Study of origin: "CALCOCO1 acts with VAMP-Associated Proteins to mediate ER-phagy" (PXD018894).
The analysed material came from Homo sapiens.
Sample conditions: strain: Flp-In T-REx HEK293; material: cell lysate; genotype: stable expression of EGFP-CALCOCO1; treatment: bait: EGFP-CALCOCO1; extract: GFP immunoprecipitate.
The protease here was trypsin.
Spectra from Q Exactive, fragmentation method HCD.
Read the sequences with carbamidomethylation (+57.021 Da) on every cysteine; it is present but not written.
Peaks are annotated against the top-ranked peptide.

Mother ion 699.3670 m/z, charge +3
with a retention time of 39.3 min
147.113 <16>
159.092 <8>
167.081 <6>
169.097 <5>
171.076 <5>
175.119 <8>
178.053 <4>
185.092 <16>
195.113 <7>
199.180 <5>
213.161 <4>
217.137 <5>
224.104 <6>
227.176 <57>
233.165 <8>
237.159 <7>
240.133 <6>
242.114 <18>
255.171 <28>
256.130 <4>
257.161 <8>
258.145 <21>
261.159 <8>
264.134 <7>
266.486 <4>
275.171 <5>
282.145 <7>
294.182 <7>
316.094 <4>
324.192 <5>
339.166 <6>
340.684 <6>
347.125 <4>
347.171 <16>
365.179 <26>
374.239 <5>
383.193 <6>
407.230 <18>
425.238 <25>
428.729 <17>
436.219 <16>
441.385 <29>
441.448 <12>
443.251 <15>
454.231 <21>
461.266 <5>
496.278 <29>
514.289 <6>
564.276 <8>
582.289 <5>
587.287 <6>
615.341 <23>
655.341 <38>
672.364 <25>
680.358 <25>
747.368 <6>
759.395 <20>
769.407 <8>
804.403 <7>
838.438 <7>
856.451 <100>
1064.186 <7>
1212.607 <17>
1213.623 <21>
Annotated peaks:
  147.113 y1 +K
  275.171 y2 +Q
  374.239 y3 +V
  461.266 y4 +S
  672.364 y7 +GPG
  759.395 y8 +S
  856.451 y9 +P
  428.729 y9^2
  1212.607 y13
  655.341 y14^2 +P
  255.171 b2 +(+42.01)-LV
  443.251 b4 +ST
  514.289 b5 +A
  615.341 b6 +T
  257.161 y2-18
  258.145 y2-17
  838.438 y9-18
  237.159 b2-18
  324.192 b3-18
  425.238 b4-18
  496.278 b5-18
  769.407 b8-18
  227.176 a2
  167.081 int PS-18
  169.097 int AP
  185.092 int PS
  195.113 int PP
  224.104 int PSG-18
  242.114 int PSG
  256.130 int APS
  264.134 int PPS-18
  282.145 int PPS
  339.166 int PSGP
  383.193 int PPST
  454.231 int PPSTA
Assignment: (+42.01)-LVSTATTAPPSTAPSGPGSVQK
Certainty: 85%
Competing matches: other (prob. 15%)
Chemical formula: C90H150N24O33 | Theoretical neutral mass: 2095.0797 Da | Error: -0.3 ppm | Bond coverage: 13 of 21 | Neutral mass: 2095.079 Da